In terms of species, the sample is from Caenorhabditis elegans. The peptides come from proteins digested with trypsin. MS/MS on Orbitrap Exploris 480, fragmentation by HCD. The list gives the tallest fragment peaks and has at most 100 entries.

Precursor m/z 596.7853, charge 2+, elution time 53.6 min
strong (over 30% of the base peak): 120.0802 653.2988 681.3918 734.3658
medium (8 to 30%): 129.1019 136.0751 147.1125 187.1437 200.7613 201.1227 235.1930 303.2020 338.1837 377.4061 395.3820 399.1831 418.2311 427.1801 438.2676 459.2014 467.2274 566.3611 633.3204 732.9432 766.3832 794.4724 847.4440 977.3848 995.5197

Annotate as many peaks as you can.
y2 +YR (338.1837), y3 +E (467.2274), y4 +W (653.2988), y5 +L (766.3832), b4 (427.1801), a4 (399.1831), imm(Y) (136.0751)

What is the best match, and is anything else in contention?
{"(pyro)-QSDLLWEYR": "99%"}

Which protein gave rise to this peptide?
Poly [ADP-ribose] polymerase 1 (parp-1, Q9N4H4), residues 273 to 281.

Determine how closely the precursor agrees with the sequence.
m/z calculated: 596.7853. Resulting error: 0.0 ppm.

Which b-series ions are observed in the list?
b4.

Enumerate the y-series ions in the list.
y2, y3, y4 and y5.